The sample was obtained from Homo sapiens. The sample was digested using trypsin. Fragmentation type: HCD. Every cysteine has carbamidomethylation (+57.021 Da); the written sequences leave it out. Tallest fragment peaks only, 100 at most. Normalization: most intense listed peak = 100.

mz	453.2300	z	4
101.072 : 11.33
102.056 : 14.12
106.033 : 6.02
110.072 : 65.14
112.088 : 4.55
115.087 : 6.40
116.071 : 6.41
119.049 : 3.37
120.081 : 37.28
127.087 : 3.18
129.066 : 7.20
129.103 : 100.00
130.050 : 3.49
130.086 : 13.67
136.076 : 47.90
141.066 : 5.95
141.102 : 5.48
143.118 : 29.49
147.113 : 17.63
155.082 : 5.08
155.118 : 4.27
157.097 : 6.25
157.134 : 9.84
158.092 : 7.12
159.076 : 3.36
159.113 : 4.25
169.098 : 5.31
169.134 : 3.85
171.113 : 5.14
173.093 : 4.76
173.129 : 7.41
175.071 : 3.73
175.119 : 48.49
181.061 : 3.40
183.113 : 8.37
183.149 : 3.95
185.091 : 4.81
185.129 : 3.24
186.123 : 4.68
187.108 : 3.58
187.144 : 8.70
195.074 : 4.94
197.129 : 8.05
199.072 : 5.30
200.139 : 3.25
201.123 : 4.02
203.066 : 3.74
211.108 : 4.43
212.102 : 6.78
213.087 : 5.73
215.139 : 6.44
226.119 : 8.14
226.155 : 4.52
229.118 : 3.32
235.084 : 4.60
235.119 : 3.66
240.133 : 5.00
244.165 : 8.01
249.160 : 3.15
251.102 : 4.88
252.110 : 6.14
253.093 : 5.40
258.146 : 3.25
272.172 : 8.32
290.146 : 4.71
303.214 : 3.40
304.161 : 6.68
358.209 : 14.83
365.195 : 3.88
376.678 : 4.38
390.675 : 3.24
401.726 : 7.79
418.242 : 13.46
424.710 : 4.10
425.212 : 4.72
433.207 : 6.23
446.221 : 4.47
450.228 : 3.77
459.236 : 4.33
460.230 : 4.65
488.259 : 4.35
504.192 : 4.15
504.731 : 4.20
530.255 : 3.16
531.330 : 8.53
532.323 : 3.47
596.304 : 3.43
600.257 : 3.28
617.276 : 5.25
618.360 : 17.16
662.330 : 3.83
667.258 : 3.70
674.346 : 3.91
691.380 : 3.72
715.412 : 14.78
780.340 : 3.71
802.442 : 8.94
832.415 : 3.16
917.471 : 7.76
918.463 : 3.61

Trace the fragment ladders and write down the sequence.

The neutral mass is 1808.891 Da for the 4+ precursor at m/z 453.2300.

We read the y series from the C-terminus, starting from water plus a proton (19.018):
y1 175.119: +156.101 = R
y2 290.146: +115.027 = D
y3 418.242: +128.096 = K
y4 531.330: +113.088 = L/I
y5 618.360: +87.030 = S
y6 715.412: +97.052 = P
y7 802.442: +87.030 = S
y8 917.471: +115.029 = D
Step from the last y ion to MH+: 892.43 = an unresolved gap

From a start of one proton (1.007), the b ions read from the N-terminal end:
b 365.195: +364.188 = an unresolved gap
b 617.276: +252.081 = perhaps D + H (order unknown)
b 780.340: +163.064 = Y

Between the cleavages of b 780.340 and y 917.471, by the precursor mass: 113.09 = L/I

That gives <gap 364.188><gap 252.081>YLDSPSLKDR; these steps do not settle the rest. L = Leu or Ile.

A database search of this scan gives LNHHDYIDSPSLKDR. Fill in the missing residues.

364.188: LNH, 364.186 by calculation
252.081: HD, 252.086 by calculation
Total: 1808.881 Da calculated, 1808.891 Da from the precursor.

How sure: highly likely, 90%
Interpreted peaks: 175.12 = y1, 290.15 = y2, 418.24 = y3, 531.33 = y4, 618.36 = y5, 715.41 = y6, 358.21 = y6++, 802.44 = y7, 401.73 = y7++, 917.47 = y8, 459.24 = y8++, 365.20 = b3, 617.28 = b5, 780.34 = b6, 390.68 = b6++, 504.73 = b8++, 158.09 = y1-NH3, 450.23 = y8-H2O++, 211.11 = b2-NH3, 600.26 = b5-NH3, 200.14 = a2, 504.19 = int NHHD, 110.07 = Imm-H, 112.09 = Imm-R-NH3, 136.08 = Imm-Y